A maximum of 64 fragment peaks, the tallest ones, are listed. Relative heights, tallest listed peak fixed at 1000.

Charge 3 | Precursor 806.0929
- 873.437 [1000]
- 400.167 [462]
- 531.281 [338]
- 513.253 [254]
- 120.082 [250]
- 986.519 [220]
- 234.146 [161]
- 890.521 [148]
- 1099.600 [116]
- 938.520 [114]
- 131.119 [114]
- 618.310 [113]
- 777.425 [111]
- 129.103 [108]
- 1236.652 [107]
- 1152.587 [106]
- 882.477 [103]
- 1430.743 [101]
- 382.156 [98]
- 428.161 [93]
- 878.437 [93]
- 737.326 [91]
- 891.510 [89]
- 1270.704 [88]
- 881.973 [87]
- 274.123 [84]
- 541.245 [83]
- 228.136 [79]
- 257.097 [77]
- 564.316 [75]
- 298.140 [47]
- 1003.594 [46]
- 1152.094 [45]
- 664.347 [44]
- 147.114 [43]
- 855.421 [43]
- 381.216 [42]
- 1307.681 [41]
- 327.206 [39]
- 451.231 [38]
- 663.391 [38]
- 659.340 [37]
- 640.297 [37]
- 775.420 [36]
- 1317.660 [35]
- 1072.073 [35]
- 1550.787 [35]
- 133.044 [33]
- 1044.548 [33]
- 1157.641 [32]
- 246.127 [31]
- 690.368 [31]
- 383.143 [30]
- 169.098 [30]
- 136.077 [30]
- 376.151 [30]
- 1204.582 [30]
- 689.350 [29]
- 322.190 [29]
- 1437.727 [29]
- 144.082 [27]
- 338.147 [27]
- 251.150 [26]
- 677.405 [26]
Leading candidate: IC[+57.0215]D[-18.0106]GILNVLEAHLIPSASPAESK
Confidence in the match: 85%
Other candidates: none of these (prob. 15%)
Molecular formula: C106H174N28O34S
Calculated mass: 2415.2468 Da
Precursor mass error: +4.2 ppm
Matched intensity: 72%
Cleavages seen: 16 of 22
Neutral mass: 2415.257 Da
Fragment assignments: 129.10 -> y1-H2O; 133.04 -> immonium C(cam); 147.11 -> y1; 169.10 -> PA internal; 228.14 -> LN internal; 234.15 -> y2; 246.13 -> a2; 251.15 -> HL internal; 274.12 -> b2; 298.14 -> PAE internal; 322.19 -> AHL internal; 327.21 -> LNV internal; 338.15 -> EAH internal; 381.22 -> D[-18.0106]GIL internal; 400.17 -> a4; 428.16 -> b4; 451.23 -> LEAH internal; 513.25 -> a5; 531.28 -> y5; 541.25 -> b5; 618.31 -> y6; 659.34 -> b12(2+); 689.35 -> y7; 775.42 -> y15(2+); 855.42 -> y9-H2O; 873.44 -> y9; 881.97 -> y17(2+); 882.48 -> y17(2+) 13C; 938.52 -> y18(2+); 986.52 -> y10; 1072.07 -> y21(2+); 1099.60 -> y11; 1152.09 -> y22(2+); 1152.59 -> y22(2+) 13C; 1236.65 -> y12; 1307.68 -> y13; 1317.66 -> b12; 1430.74 -> b13

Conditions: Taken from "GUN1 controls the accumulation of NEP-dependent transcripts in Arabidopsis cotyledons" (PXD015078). The sample was taken from Arabidopsis thaliana. Sample conditions: strain: Col-0; genotype: wild type; material: seedlings (cotyledons); treatment: lincomycin; time: 6 days after sowing; extract: soluble protein fraction. For digestion, trypsin was used. Mass spectrometer used: Q Exactive.